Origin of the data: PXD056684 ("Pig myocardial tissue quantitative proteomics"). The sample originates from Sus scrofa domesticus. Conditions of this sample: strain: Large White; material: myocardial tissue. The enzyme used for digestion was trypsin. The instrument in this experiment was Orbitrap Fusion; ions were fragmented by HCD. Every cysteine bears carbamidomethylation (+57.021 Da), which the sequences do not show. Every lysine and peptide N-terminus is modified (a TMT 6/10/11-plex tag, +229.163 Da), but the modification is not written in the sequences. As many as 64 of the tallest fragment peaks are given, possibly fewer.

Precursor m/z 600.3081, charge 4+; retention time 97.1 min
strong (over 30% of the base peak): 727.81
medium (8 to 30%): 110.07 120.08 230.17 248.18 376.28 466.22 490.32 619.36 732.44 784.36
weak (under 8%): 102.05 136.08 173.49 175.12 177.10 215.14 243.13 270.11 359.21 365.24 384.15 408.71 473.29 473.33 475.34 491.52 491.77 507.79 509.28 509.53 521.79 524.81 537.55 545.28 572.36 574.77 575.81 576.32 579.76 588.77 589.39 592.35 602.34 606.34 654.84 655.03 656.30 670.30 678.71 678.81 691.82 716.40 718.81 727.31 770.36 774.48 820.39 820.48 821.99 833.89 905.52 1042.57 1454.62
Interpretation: EADRDDSGTYDLVLENK
Reliability: 99%
Chemical formula: C96[13C]8H166N24[15N]2O38
Calculated monoisotopic mass: 2397.2065 Da
Matched intensity: 64%
Bonds covered: 12 of 16
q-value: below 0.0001
Observed mass: 2397.203 Da
Matched peaks: imm. E at 102.05; imm. Y at 136.08; internal-LE-28 at 215.14; whole tag at 230.17; internal-LE at 243.13; b1 at 359.21; y1 at 376.28; b5(2+) at 408.71; b6(2+) at 466.22; y2-17 at 473.29; y2 at 490.32; b3 at 545.28; b9-18(2+) at 579.76; b9(2+) at 588.77; y3-17 at 602.34; y3 at 619.36; b10(2+) at 670.30; b11-18(2+) at 718.81; b11(2+) at 727.81; y4 at 732.44; b12(2+) at 784.36; b13(2+) at 833.89; b11 at 1454.62